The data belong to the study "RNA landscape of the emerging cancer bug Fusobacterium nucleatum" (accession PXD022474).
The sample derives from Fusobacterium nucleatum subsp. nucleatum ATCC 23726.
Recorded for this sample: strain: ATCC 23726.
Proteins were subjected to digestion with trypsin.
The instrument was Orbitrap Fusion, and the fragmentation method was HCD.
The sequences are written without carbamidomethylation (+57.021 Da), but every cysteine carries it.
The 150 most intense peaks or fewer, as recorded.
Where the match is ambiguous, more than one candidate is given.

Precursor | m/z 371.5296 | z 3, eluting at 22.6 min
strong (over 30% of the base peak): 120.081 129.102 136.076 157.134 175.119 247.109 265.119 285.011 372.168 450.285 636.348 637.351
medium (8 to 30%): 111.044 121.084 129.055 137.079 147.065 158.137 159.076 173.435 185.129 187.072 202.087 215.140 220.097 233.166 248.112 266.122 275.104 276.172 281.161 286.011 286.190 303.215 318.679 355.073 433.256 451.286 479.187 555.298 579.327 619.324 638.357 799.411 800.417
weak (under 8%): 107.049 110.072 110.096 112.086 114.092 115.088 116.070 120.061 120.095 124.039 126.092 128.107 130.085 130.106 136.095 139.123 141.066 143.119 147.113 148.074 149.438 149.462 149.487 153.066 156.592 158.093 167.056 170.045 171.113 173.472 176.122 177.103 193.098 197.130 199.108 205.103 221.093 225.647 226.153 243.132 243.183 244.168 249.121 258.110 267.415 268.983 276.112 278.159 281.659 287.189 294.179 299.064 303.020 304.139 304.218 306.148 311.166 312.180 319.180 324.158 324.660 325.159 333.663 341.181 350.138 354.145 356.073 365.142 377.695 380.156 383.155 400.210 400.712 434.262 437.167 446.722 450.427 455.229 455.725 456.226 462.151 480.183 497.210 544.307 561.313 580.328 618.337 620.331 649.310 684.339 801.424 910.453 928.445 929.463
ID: AIEYGEFKR, probability 99%
Modifications: none
Monoisotopic mass: 1111.5662 Da
Bonds covered: 7 of 8
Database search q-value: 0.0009
From protein: Sigma-54 interaction domain protein (atoC, D5RBS7)
Order taken from the database: A1-I2
Identified fragments: 175.119 y1 +R; 303.215 y2 +K; 450.285 y3 +F; 225.647 y3²⁺; 579.327 y4 +E; 636.348 y5 +G; 318.679 y5²⁺; 799.411 y6 +Y; 400.210 y6²⁺; 185.129 b2 +AI; 158.093 y1-NH3; 286.190 y2-NH3; 433.256 y3-NH3; 561.313 y4-H2O; 281.161 y4-H2O²⁺; 618.337 y5-H2O; 619.324 y5-NH3; 910.453 y7-H2O; 455.725 y7-H2O²⁺; 157.134 a2; 159.076 internal GE-CO; 187.072 internal GE; 193.098 internal YG-CO; 221.093 internal YG; 276.172 internal FK; 350.138 internal EYG; 112.086 imm(R-NH3); 120.081 imm(F); 136.076 imm(Y); 121.084 imm(F) M+1; 137.079 imm(Y) M+1; 158.137 a2 M+1; 176.122 y1 M+1; 304.218 y2 M+1; 319.180 y5²⁺ M+1; 400.712 y6²⁺ M+1; 434.262 y3-NH3 M+1; 451.286 y3 M+1; 456.226 y7-H2O²⁺ M+1; 580.328 y4 M+1; 620.331 y5-NH3 M+1; 637.351 y5 M+1; 638.357 y5 M+2; 800.417 y6 M+1; 801.424 y6 M+2